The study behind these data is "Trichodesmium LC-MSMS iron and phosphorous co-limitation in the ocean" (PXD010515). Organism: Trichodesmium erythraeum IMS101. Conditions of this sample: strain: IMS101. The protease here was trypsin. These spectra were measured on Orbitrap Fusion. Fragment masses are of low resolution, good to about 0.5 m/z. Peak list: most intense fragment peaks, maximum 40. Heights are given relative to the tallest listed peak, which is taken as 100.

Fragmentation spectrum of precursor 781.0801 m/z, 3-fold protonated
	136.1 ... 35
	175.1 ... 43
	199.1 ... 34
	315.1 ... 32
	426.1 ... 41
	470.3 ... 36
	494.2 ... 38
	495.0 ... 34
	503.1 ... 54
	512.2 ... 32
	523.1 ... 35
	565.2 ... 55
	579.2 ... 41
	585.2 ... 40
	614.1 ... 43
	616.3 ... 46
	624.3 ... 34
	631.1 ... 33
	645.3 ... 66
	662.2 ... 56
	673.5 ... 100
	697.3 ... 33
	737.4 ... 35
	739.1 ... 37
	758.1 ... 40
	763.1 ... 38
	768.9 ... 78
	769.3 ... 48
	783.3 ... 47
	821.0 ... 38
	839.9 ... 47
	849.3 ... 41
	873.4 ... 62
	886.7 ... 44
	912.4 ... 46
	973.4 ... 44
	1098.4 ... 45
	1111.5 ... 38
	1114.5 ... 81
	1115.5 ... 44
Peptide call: QDAITIIGGGDSVAAVEQLGLGEK [90%]
Elemental formula: C100H169N27O37
Mass error: +0.5 ppm
Matched intensity: 25%
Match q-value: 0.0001
Protein: Phosphoglycerate kinase (pgk, Q10Z46)
Fragment matches: 503.1: y_5, 616.3: y_6, 873.4: y_8, 1114.5: y_11, 315.1: b_3, 565.2: b_12(2+), 614.1: b_13(2+), 737.4: y_15(2+) or b_7-H2O, 1115.5: y_11+i